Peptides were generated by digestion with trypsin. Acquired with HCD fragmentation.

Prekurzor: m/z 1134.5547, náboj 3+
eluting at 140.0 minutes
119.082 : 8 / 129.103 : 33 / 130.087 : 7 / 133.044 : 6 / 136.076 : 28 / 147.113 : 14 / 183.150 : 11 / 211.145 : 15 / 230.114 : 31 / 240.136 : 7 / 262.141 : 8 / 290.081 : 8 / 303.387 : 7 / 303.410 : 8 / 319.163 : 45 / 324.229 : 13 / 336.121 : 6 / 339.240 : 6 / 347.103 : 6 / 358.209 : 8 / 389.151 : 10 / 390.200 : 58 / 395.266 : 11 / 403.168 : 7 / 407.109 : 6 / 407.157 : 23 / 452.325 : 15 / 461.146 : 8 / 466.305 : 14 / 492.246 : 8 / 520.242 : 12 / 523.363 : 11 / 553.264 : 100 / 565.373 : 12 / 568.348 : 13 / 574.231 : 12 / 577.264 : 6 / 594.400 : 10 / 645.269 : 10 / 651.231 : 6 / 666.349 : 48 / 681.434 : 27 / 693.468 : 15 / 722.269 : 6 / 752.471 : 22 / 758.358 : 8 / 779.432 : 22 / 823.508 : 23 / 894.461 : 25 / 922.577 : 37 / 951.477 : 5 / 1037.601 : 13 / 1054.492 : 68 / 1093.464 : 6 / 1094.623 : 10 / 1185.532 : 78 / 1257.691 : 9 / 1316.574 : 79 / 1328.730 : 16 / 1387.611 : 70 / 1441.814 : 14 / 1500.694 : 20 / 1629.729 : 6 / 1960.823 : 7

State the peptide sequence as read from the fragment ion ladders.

The neutral mass is 3400.642 Da for the 3+ precursor at m/z 1134.5547.

y series read C-terminus first; origin at water plus a proton (19.018):
y1 147.113: +128.095 = K
y2 262.141: +115.028 = D
y3 319.163: +57.022 = G
y4 390.200: +71.037 = A
y5 553.264: +163.064 = Y
y6 666.349: +113.085 = L/I
y7 779.432: +113.083 = L/I
y8 894.461: +115.029 = D
y9 1054.492: +160.031 = C(+57.02)
y10 1185.532: +131.040 = M
y11 1316.574: +131.042 = M
y12 1387.611: +71.037 = A
y13 1500.694: +113.083 = L/I
y14 1629.729: +129.035 = E
y? 1960.823: +331.094 = a stretch that the mass alone does not identify
The whole peptide (MH+) lies 1440.83 above the last y ion, matching a stretch that the mass alone does not identify

Reading the b ions from the N-terminus, with a proton (1.007) as the start:
b2 230.114: +229.107 = a gap that may be Q + T (this step gives no order)
b3 358.209: +128.095 = K
b5 568.348: +210.139 = a gap that may be L/I + P (this step gives no order)
b6 681.434: +113.086 = L/I
b7 752.471: +71.037 = A
b8 823.508: +71.037 = A
b9 922.577: +99.069 = V
b10 1037.601: +115.024 = possibly D
b11 1094.623: +57.022 = G
b12 1257.691: +163.068 = Y
b13 1328.730: +71.039 = A
b14 1441.814: +113.084 = L/I

Sequence with mass gaps: [229.107 Da]K[210.139 Da]LAAV[115.024 Da]GYAL[331.094 Da]ELAMMC[Carbamidomethyl]DLLYAGDK. Any L could be I.

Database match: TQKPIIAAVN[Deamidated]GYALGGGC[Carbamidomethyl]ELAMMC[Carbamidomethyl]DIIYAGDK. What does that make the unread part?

Gap 229.107 -> TQ (229.106)
Gap 210.139 -> PI (210.137)
Gap 115.024 -> N[Deamidated] (115.027)
Gap 331.094 -> GGGC[Carbamidomethyl] (331.095)
Whole peptide: calculated 3400.618 Da, measured 3400.642.

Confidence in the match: very strong
Fragment matches:
129.103  y1-H2O
130.087  y1-NH3
133.044  imm. C(cam)
136.076  imm. Y
147.113  y1
183.150  int PI-CO
211.145  int PI
230.114  b2
262.141  y2
290.081  int C[Carbamidomethyl]E
319.163  y3
324.229  int PII
336.121  int N[Deamidated]GY
339.240  int KPI
347.103  int GC[Carbamidomethyl]E
358.209  b3
389.151  int C[Carbamidomethyl]DI
390.200  y4
395.266  int PIIA
403.168  int C[Carbamidomethyl]EL
407.109  int MC[Carbamidomethyl]D
407.157  int N[Deamidated]GYA
452.325  int KPII
466.305  int PIIAA
553.264  y5
565.373  int PIIAAV
568.348  b5
666.349  y6
681.434  b6
752.471  b7
779.432  y7
823.508  b8
894.461  y8
922.577  b9
951.477  b19^2
1037.601  b10
1054.492  y9
1094.623  b11
1185.532  y10
1257.691  b12
1316.574  y11
1328.730  b13
1387.611  y12
1441.814  b14
1500.694  y13
1629.729  y14
1960.823  y18